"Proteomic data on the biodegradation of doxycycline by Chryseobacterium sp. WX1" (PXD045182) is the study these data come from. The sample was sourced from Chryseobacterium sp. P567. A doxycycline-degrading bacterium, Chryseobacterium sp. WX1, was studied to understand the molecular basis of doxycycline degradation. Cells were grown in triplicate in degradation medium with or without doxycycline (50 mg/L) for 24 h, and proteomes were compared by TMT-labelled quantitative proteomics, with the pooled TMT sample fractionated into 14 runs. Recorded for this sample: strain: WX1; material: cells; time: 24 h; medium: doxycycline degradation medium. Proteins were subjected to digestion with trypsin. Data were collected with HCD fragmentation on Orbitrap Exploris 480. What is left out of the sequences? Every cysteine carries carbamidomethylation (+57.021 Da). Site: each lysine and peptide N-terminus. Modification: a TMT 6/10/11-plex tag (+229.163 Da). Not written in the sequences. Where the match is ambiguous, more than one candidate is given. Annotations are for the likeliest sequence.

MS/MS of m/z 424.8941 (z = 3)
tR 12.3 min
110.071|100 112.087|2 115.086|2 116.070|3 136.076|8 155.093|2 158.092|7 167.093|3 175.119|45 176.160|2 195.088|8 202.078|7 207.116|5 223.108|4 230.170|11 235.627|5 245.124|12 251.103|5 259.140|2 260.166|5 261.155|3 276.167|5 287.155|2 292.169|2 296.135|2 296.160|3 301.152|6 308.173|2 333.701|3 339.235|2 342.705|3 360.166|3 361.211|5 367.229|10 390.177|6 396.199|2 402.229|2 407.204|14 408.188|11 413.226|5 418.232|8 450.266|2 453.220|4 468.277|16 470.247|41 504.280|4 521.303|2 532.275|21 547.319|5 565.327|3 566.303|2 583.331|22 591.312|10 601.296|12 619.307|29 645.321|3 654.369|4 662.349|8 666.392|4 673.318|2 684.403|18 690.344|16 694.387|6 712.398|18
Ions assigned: y1 (175.12), y2 (276.17), y3 (413.23), y3^2 (207.12), y4 (470.25), y4^2 (235.63), y5 (583.33), y5^2 (292.17), y6 (654.37), b1 (361.21), b2 (418.23), b3 (532.28), b4 (619.31), b5 (690.34), y1-17 (158.09), y2-17 (259.14), y3-17 (396.20), y4-17 (453.22), y5-17 (566.30), b4-18 (601.30), b5-17 (673.32), a3 (504.28), a4 (591.31), a5 (662.35), GH-28 internal (167.09), GH internal (195.09), GHT internal (296.14), IGH internal (308.17), imm H (110.07), imm R-17 (112.09), tag ion (230.17)
Shortlist:
1. MGNSAIGHTR: high
Modifications: only the fixed ones; Monoisotopic mass: 1271.6607 Da; Observed mass: 1271.660 Da; Cleavage: one end was not made by the enzyme; Stretches of unproven order: none